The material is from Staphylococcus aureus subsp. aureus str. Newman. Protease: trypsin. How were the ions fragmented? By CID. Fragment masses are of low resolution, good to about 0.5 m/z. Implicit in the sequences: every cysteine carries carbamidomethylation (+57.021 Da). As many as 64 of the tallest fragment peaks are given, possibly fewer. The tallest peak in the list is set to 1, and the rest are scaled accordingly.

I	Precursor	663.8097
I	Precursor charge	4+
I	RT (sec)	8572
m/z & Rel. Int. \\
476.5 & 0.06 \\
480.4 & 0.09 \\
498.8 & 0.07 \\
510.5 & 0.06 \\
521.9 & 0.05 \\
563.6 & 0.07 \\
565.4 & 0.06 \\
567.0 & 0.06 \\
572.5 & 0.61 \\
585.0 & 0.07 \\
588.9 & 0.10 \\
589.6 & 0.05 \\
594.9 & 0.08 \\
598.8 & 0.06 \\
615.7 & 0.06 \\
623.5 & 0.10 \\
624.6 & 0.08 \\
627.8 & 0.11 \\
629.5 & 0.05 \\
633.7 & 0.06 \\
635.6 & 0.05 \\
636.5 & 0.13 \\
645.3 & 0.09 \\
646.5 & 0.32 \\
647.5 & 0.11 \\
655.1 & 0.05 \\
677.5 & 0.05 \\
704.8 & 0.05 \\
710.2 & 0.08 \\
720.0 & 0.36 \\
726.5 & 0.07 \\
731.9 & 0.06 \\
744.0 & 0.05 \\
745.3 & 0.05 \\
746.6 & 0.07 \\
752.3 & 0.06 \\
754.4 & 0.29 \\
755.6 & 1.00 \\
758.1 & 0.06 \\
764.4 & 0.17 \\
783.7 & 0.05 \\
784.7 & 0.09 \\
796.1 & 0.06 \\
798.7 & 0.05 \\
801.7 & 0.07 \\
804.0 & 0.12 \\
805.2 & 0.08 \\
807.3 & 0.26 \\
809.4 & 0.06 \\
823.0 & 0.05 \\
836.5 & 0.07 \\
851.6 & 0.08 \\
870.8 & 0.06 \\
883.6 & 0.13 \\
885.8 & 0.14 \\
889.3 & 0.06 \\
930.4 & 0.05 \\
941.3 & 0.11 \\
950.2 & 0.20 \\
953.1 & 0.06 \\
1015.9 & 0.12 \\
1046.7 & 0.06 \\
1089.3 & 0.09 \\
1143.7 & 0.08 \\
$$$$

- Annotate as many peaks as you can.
  y5 = 623.5, y6 = 754.4, y7 = 883.6, y8 = 1046.7, y9 = 1143.7, y9 2+ = 572.5, b10 2+ = 588.9, b12 2+ = 720.0, b13 2+ = 755.6, b15 2+ = 885.8, b16 2+ = 950.2, b17 2+ = 1015.9, b18 2+ = 1089.3, b19 3+ = 764.4, b20 3+ = 807.3, b16-H2O 2+ = 941.3

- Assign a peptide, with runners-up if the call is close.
  - FKDAMHLADFFDAPYEMFLESK [confident]